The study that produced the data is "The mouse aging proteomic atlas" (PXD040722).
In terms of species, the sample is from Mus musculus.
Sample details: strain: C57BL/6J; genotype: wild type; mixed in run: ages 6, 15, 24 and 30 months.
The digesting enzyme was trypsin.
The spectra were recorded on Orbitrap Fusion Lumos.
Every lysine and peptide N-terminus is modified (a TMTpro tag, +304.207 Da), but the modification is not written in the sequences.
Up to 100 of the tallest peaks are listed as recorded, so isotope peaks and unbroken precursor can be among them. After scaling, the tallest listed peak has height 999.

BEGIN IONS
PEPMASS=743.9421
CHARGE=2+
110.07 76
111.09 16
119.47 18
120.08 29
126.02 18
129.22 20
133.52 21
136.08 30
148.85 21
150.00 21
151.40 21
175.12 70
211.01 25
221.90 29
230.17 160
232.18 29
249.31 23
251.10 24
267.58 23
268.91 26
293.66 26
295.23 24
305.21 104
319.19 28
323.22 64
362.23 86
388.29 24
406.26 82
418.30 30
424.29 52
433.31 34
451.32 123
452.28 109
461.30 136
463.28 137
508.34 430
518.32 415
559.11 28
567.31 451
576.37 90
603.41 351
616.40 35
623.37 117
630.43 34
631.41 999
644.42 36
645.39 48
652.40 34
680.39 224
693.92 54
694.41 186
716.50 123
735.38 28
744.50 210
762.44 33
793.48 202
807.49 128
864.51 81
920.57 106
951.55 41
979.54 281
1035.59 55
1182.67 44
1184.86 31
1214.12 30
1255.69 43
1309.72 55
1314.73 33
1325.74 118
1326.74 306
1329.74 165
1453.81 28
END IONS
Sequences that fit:
#1 FDIIADGK (high)
Modified residues: only the fixed ones
Formula: C56[13C]14H113N11[15N]4O19
Theoretical neutral mass: 1485.8688 Da
Mass error: +0.6 ppm
Share of listed intensity explained: 37%
Observed mass: 1485.870 Da
Identified fragments: 120.08 Imm-F; 305.21 whole tag; 424.29 a1; 433.31 y1-18; 451.32 y1; 452.28 b1; 508.34 y2; 567.31 b2; 623.37 y3; 652.40 a3; 680.39 b3; 694.41 y4; 793.48 b4; 807.49 y5; 864.51 b5; 920.57 y6; 951.55 a6; 979.54 b6; 1035.59 y7